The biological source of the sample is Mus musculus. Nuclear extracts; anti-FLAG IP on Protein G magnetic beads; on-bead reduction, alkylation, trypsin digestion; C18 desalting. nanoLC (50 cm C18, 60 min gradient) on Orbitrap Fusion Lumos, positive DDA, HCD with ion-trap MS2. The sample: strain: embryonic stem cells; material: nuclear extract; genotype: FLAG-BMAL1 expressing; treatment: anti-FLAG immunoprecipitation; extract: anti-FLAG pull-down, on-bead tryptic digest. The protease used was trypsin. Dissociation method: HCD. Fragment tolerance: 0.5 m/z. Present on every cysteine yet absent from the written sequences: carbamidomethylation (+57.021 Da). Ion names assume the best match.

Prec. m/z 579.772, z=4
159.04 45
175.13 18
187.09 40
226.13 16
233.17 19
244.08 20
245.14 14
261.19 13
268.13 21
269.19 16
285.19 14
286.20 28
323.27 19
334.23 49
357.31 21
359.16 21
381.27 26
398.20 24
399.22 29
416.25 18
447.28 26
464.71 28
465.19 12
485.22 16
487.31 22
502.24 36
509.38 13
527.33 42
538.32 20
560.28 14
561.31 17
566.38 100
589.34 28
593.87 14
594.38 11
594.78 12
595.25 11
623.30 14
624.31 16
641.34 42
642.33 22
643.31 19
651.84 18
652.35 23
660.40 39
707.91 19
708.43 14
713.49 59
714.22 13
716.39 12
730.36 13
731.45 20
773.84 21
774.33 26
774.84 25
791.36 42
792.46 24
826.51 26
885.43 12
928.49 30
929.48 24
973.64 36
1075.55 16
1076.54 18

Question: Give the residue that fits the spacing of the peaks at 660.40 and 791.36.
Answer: Difference 130.96, in line with methionine (M) (residue mass 131.04).

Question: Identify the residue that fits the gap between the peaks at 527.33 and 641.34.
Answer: It works out to 114.01, which fits asparagine (N) (residue mass 114.04).

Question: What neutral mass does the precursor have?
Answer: Taking the proton mass 1.00728 off the m/z and then multiplying by 4 gives 2315.059 Da.

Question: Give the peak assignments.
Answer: 175.13 y1, 502.24 y4, 589.34 y5, 660.40 y6, 791.36 y7, 928.49 y8, 464.71 y8²⁺, 1075.55 y9, 538.32 y9²⁺, 651.84 y11²⁺, 716.39 y12²⁺, 773.84 y13²⁺, 286.20 b2, 399.22 b3, 527.33 b4, 641.34 b5, 885.43 b7, 485.22 y4-NH3, 268.13 b2-H2O, 381.27 b3-H2O, 624.31 b5-NH3, 509.38 b4-H2O or b12³⁺, 792.46 y7 M+1

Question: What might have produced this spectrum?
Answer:
  ERLQNEDENIFHMASPTER, probability 99%